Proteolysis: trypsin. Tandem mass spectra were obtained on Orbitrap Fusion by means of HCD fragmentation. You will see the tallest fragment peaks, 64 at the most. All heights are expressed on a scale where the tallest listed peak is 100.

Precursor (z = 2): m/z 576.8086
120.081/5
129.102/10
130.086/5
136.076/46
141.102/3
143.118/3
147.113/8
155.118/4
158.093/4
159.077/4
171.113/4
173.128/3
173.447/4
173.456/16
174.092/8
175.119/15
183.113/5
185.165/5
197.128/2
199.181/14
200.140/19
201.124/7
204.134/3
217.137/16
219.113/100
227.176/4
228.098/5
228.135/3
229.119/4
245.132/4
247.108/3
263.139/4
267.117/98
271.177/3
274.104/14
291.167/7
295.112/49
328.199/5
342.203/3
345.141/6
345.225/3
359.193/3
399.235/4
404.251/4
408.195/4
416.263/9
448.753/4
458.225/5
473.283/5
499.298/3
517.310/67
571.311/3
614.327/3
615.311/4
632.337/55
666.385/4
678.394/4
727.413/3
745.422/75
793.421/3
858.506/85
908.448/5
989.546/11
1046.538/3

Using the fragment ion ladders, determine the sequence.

In neutral form, the 2+ precursor at m/z 576.8086 has a mass of 1151.603 Da.

y ladder, starting at 19.018 for water plus a proton, read from the C-terminus:
y1 175.119: +156.101 = R
y3 345.225: +170.106 = a gap, perhaps A + V, or G + L/I
y4 416.263: +71.038 = A
y5 517.310: +101.047 = T
y6 632.337: +115.027 = D
y7 745.422: +113.085 = L/I
y8 858.506: +113.084 = L/I
y9 989.546: +131.040 = M
Last y ion to whole peptide (MH+): 163.06 = Y

b series (read from the N-terminus; start 1.007, a proton):
b2 295.112: +294.105 = a gap, perhaps F + M(+15.99), or M + Y
b3 408.195: +113.083 = L/I

That gives YMLLDTA[gap 170.106]R; these steps do not settle the rest. Read L as L or I.

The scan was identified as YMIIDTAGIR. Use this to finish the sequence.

170.106 = GI (calculated 170.106)
The whole peptide comes to 1151.601 Da, against 1151.603 measured.

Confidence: very high
Annotated peaks: imm Y at 136.076, int(GI-CO) at 143.118, y1-NH3 at 158.093, int(GI) at 171.113, y1 at 175.119, int(II-CO) at 199.181, int(ID-CO) at 201.124, int(MI-CO) at 217.137, int(II) at 227.176, int(ID) at 229.119, int(MI) at 245.132, a2 at 267.117, y2-NH3 at 271.177, b2 at 295.112, y3-NH3 at 328.199, int(IID) at 342.203, int(DTAG) at 345.141, y3 at 345.225, y4-NH3 at 399.235, b3 at 408.195, y4 at 416.263, y5-H2O at 499.298, y5 at 517.310, y6-H2O at 614.327, y6-NH3 at 615.311, y6 at 632.337, y7-H2O at 727.413, y7 at 745.422, y8 at 858.506, y9 at 989.546
Looks chimeric with: TGDIVYVISGK (2+), giving y1 at 147.113, b2 at 159.077, y2 at 204.134, b3 at 274.104, y3 at 291.167, y4 at 404.251, y6 at 666.385